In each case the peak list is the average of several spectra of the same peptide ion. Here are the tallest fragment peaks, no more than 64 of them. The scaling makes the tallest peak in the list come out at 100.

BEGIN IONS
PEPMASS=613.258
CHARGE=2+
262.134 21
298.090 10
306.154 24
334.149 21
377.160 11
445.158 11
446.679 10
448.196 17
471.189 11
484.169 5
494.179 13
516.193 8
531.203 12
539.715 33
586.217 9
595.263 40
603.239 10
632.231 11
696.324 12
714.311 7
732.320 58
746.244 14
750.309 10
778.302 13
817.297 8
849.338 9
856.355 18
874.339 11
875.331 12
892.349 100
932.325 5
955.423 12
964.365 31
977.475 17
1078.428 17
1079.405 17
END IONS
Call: FWC[Carbamidomethyl]HFADDK (almost certain)
PTMs: carbamidomethylation on C3; Molecular formula: C57H72N14O15S; Matched intensity: 78%; Bond coverage: 7 of 8; Order not shown by the fragments: D8-K9
Explained peaks: y2 = 262.134 | internal C[Carbamidomethyl]H = 298.090 | a2 = 306.154 | b2 = 334.149 | y3 = 377.160 | internal C[Carbamidomethyl]HF = 445.158 | y7²⁺ = 446.679 | y4 = 448.196 | internal HFAD = 471.189 | internal WC[Carbamidomethyl]H = 484.169 | b3 = 494.179 | internal C[Carbamidomethyl]HFA = 516.193 | y8²⁺ = 539.715 | y5 = 595.263 | y6-H2O = 714.311 | y6 = 732.320 | a5 = 750.309 | b5 = 778.302 | b6 = 849.338 | y7-H2O = 874.339 | y7-NH3 = 875.331 | y7 = 892.349 | b7 = 964.365 | y8 = 1078.428

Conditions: The sample originates from Zea mays. For these spectra the fragmentation method was CID.